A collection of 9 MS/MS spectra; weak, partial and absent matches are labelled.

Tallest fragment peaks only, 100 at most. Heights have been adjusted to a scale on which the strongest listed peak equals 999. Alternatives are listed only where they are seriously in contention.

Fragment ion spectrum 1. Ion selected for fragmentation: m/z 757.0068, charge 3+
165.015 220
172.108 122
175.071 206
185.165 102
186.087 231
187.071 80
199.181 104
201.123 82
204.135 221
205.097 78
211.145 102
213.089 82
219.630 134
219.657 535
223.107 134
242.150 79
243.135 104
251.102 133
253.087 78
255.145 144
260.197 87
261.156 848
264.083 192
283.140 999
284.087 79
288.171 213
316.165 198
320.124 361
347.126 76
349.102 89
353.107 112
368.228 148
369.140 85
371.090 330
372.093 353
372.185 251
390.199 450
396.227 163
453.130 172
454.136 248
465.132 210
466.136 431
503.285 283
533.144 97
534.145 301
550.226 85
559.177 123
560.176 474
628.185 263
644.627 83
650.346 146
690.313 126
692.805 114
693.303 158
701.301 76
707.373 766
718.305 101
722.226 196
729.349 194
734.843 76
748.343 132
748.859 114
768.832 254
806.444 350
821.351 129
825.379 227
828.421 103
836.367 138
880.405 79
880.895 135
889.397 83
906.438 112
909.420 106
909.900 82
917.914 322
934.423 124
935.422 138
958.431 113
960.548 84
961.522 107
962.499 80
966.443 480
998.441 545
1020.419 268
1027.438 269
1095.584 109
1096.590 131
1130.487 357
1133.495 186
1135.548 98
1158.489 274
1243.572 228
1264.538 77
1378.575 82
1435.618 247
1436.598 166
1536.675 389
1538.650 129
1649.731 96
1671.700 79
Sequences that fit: none found
Neutral mass: 2267.999 Da

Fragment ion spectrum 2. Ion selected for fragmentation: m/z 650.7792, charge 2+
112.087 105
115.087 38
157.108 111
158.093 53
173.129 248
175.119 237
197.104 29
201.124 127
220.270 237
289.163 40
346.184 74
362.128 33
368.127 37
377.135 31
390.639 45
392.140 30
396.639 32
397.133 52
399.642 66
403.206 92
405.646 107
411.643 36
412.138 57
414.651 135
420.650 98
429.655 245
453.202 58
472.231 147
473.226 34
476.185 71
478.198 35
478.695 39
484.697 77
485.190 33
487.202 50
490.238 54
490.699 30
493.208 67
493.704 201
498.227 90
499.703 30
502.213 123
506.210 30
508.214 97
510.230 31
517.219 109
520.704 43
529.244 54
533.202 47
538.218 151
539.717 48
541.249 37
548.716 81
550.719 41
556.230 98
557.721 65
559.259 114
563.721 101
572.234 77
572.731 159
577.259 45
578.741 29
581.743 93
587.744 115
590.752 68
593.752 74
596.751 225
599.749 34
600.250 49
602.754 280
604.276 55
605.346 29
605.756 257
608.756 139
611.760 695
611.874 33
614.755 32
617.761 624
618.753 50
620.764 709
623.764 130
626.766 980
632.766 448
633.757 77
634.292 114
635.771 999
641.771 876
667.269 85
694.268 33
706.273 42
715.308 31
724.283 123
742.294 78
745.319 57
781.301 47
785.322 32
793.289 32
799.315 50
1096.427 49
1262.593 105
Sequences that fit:
- SLLEGEGSSGGGGR, carrying a potassium ion in place of a proton (+37.956 Da) at an undetermined site: 75%
- none of these: 25%
Neutral mass: 1299.544 Da
Marked peaks: 112.09 = R-NH3 immonium, 157.11 = y1-H2O, 158.09 = y1-NH3, 173.13 = a2, 175.12 = y1, 201.12 = b2, 289.16 = y3, 346.18 = y4, 403.21 = y5, 472.23 = y6-H2O, 490.24 = y6, 550.72 = y12++, 559.26 = y7-H2O, 634.29 = y8, 641.77 = prec-H2O++, 667.27 = b6, 745.32 = y9-H2O

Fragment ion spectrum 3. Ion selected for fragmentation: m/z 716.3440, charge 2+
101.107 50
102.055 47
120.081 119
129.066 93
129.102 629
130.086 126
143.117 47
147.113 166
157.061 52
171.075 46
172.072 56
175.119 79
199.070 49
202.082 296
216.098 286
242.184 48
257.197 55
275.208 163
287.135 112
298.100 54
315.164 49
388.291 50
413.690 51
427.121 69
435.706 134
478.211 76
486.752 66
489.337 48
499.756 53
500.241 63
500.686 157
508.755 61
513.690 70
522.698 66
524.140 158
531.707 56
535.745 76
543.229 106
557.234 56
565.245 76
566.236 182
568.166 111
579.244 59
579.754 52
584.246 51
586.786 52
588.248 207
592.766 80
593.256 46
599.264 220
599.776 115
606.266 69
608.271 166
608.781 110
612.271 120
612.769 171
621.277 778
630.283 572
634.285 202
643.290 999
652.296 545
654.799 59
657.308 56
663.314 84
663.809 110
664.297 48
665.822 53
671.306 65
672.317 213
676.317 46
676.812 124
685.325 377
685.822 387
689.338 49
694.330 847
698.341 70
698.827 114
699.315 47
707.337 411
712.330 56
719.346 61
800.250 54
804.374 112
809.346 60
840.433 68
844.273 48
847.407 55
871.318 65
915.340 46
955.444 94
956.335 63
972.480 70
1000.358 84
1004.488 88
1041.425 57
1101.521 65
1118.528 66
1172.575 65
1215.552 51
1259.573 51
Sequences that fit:
- TNAENEFVTIKK and a calcium ion in place of two protons (+37.947 Da), position not fixed by the fragments: 90%
Neutral mass: 1430.673 Da
Marked peaks: 101.11 = K immonium, 102.06 = E immonium, 120.08 = F immonium, 129.10 = y1-H2O, 130.09 = y1-NH3, 147.11 = y1, 199.07 = b2-NH3, 216.10 = b2, 257.20 = y2-H2O, 275.21 = y2, 287.14 = b3, 388.29 = y3, 489.34 = y4, 568.17 = b5, 634.29 = b11-H2O++, 643.29 = b11++, 657.31 = y11-NH3++, 665.82 = y11++, 707.34 = prec-H2O++, 844.27 = b7

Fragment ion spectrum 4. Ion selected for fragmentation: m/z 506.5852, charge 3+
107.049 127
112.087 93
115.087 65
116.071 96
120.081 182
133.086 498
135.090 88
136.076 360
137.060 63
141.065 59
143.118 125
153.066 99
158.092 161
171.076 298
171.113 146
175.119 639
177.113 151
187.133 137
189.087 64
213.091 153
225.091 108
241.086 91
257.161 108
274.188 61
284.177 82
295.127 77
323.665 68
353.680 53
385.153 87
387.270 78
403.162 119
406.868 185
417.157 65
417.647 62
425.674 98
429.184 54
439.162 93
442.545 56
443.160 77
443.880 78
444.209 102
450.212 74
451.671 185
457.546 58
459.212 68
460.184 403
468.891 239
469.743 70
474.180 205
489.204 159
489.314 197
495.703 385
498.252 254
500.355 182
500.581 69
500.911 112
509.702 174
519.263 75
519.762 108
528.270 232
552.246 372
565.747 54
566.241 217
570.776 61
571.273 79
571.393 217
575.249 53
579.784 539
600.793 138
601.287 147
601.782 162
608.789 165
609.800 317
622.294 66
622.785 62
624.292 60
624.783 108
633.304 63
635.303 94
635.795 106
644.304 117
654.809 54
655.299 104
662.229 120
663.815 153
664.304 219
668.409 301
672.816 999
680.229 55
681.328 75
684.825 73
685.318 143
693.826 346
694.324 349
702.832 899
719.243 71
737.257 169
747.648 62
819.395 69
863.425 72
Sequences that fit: no confident match
Neutral mass: 1516.734 Da

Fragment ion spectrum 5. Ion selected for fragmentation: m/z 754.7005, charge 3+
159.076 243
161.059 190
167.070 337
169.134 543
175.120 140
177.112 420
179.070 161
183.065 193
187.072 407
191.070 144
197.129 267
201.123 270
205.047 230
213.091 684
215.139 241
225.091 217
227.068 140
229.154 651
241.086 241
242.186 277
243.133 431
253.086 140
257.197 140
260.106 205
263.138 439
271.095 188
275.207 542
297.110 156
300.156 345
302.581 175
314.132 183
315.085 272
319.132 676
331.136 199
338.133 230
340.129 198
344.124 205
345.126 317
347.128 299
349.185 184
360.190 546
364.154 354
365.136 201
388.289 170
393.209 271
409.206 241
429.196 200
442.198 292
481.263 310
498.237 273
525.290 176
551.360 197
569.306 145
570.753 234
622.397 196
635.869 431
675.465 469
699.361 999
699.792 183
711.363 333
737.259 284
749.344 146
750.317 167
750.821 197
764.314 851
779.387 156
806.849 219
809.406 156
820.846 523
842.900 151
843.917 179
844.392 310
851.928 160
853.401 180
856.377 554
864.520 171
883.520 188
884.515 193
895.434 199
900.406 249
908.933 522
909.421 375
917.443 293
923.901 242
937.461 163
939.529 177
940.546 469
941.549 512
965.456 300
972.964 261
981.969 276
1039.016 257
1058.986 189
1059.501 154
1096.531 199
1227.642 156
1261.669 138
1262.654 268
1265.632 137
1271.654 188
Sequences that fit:
- ADLEMQIESLTEELAYLKK with a calcium ion in place of two protons (+37.947 Da) (unlocalised): 90%
Neutral mass: 2261.080 Da
Marked peaks: 159.08 = a2, 187.07 = b2, 257.20 = y2-H2O, 275.21 = y2, 300.16 = b3, 388.29 = y3, 429.20 = b4, 551.36 = y4, 622.40 = y5, 779.39 = y13-NH3++, 851.93 = y14++, 864.52 = y7, 908.93 = y15-NH3++, 917.44 = y15++, 972.96 = y16-H2O++, 981.97 = y16++, 1227.64 = y10-H2O

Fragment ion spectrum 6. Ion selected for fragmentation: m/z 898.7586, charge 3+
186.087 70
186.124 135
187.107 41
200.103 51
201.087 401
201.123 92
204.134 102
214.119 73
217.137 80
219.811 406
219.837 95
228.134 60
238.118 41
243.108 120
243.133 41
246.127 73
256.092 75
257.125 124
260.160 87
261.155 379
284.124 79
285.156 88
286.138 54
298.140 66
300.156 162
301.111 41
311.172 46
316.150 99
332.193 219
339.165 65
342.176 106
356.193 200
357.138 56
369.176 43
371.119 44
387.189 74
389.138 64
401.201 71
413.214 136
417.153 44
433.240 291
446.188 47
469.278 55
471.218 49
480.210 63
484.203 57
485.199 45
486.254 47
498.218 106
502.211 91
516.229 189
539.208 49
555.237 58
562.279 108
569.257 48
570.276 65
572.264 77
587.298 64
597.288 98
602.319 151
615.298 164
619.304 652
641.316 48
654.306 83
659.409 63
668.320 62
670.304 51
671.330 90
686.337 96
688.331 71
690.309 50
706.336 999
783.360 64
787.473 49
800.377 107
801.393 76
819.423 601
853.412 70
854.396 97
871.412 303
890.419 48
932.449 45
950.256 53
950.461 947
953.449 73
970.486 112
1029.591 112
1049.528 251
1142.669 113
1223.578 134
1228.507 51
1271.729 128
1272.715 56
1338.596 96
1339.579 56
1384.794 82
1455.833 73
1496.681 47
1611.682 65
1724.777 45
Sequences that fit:
- AEVTDVANAVLDGTDC(pam)VMLSGETAGGK: 90%
Theoretical neutral mass: 2693.2524 Da
Cleavages seen: 23 of 26
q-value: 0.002
Neutral mass: 2693.254 Da
Marked peaks: 186.09 = internal AN, 186.12 = y2-H2O, 187.11 = y2-NH3, 201.09 = b2, 201.12 = internal VT, 204.13 = y2, 257.13 = internal ANA, 261.16 = y3, 285.16 = internal VAN, 286.14 = internal DVA, 298.14 = internal VTD-H2O, 300.16 = b3, 316.15 = internal VTD, 332.19 = y4, 356.19 = internal VANA, 387.19 = internal TDVA, 401.20 = b4, 433.24 = y5, 498.22 = b5-H2O, 516.23 = b5, 562.28 = y6, 597.29 = b6-H2O, 615.30 = b6, 619.30 = y7, 668.32 = b7-H2O, 686.34 = b7, 688.33 = y8-H2O, 706.34 = y8, 783.36 = b8-NH3, 800.38 = b8, 819.42 = y9, 853.41 = b9-H2O, 854.40 = b9-NH3, 871.41 = b9, 932.45 = y10-H2O, 950.46 = y10, 953.45 = b10-NH3, 970.49 = b10, 1049.53 = y11, 1223.58 = y12, 1338.60 = y13, 1496.68 = y15, 1611.68 = y16, 1724.78 = y17

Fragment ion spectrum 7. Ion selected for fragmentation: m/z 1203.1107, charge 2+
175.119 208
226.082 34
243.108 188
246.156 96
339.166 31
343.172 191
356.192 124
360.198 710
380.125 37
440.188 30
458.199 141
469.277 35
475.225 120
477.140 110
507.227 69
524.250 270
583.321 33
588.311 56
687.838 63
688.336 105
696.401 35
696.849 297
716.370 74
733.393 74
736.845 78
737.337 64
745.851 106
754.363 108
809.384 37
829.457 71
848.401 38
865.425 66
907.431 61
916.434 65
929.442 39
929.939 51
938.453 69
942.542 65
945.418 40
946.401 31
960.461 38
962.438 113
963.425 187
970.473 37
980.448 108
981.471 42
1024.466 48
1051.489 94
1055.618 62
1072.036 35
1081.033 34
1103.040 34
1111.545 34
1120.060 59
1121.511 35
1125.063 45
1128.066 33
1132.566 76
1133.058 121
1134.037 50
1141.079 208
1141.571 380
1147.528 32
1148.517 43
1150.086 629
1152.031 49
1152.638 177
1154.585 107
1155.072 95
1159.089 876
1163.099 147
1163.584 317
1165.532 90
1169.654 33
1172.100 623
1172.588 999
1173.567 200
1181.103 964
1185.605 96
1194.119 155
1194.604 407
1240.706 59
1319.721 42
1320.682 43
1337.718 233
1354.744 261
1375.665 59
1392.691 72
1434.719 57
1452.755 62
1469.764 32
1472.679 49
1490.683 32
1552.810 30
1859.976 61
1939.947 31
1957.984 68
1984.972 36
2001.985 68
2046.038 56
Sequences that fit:
- NQILNLTTDNANILLQIDNAR plus a calcium ion in place of two protons (+37.947 Da), site not determined: 90%
Neutral mass: 2404.207 Da
Marked peaks: 175.12 = y1, 226.08 = b2-NH3, 243.11 = b2, 246.16 = y2, 339.17 = b3-NH3, 343.17 = y3-NH3, 356.19 = b3, 360.20 = y3, 458.20 = y4-NH3, 469.28 = b4, 475.23 = y4, 583.32 = b5, 588.31 = y5, 696.40 = b6, 716.37 = y6, 745.85 = y13-NH3++, 754.36 = y13++, 829.46 = y7, 942.54 = y8, 960.46 = y17-NH3++, 1051.49 = b9, 1055.62 = y9, 1147.53 = b10-H2O, 1152.64 = y10-NH3, 1165.53 = b10, 1169.65 = y10, 1194.12 = prec-H2O++, 1194.60 = prec-NH3++, 1240.71 = y11, 1337.72 = y12-NH3, 1354.74 = y12, 1490.68 = y13-NH3, 2046.04 = b18

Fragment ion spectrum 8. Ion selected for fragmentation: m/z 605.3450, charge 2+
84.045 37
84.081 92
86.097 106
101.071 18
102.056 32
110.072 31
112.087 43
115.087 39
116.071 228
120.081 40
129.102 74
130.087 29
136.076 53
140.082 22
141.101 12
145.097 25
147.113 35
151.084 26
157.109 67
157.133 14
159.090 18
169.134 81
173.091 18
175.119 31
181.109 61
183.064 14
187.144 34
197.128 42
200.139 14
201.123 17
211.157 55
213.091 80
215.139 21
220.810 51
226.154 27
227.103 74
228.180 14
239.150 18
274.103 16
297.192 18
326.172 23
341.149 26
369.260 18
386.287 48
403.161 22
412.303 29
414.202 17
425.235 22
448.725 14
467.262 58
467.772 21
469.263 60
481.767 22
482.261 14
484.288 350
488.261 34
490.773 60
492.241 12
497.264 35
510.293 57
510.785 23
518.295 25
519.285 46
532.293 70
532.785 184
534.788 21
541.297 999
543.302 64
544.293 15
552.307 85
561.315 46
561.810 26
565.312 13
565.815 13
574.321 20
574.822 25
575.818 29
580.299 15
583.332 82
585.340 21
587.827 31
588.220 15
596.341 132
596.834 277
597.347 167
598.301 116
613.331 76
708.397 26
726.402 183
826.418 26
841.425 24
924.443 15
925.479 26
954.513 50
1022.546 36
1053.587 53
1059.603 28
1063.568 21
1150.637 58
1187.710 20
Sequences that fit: no peptide assigned
Neutral mass: 1208.675 Da

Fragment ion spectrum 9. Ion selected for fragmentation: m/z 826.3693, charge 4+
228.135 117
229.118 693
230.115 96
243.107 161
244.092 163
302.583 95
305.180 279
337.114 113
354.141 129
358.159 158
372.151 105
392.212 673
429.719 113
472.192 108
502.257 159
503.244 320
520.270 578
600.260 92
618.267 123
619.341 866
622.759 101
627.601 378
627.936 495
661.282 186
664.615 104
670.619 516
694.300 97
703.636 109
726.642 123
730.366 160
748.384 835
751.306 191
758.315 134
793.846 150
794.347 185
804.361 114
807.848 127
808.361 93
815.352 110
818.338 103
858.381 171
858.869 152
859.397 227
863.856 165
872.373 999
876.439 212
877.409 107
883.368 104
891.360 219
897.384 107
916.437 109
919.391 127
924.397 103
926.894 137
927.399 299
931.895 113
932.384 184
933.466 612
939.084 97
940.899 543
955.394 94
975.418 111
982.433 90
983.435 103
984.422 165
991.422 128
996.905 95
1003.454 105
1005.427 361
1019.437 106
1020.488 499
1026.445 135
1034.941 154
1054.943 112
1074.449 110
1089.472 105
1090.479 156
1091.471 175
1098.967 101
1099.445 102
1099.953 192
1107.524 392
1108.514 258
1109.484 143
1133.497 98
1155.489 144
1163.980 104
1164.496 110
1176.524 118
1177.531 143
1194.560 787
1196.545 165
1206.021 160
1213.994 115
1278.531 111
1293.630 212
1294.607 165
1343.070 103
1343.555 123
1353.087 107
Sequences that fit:
- DIENQYETQITQIEHEVSSSGQEVQSSAK and a calcium ion in place of two protons (+37.947 Da), position not fixed by the fragments: 90%
Neutral mass: 3301.448 Da
Marked peaks: 228.14 = internal VQ, 229.12 = b2, 230.12 = internal TQ, 243.11 = internal NQ, 244.09 = internal EN, 305.18 = y3, 354.14 = internal ENQ-H2O, 358.16 = b3, 372.15 = internal ENQ, 392.21 = y4, 429.72 = y8-H2O++, 502.26 = y5-H2O, 503.24 = y5-NH3, 520.27 = y5, 600.26 = b5, 619.34 = y6, 730.37 = y7-H2O, 748.38 = y7, 804.36 = y22+++, 863.86 = y16++, 876.44 = y8, 916.44 = y9-NH3, 931.90 = b15-H2O++, 932.38 = b15-NH3++, 933.47 = y9, 940.90 = b15++, 975.42 = b8-H2O, 982.43 = y26+++, 984.42 = y18++, 996.91 = b16-NH3++, 1003.45 = y10-NH3, 1005.43 = b16++, 1020.49 = y10, 1026.45 = y19-NH3++, 1034.94 = y19++, 1054.94 = b17++, 1089.47 = b18-H2O++, 1107.52 = y11, 1133.50 = b19-NH3++, 1176.52 = b20-H2O++, 1177.53 = y12-NH3, 1194.56 = y12, 1213.99 = b21++, 1293.63 = y13

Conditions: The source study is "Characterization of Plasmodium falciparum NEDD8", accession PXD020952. Species sampled: Plasmodium falciparum D10. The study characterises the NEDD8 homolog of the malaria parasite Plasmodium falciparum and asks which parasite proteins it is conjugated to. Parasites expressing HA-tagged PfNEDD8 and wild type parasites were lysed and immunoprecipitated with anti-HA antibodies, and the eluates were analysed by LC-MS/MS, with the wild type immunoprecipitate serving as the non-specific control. Conditions of this sample: strain: D10; material: asexual erythrocytic stage parasites (saponin-isolated); treatment: anti-HA immunoprecipitation; medium: RPMI1640-albumax in human erythrocytes; time: asynchronous culture; extract: anti-HA immunoprecipitate, in-gel trypsin digest. Cleavage enzyme: trypsin. Spectra from Q Exactive HF, fragmentation method HCD.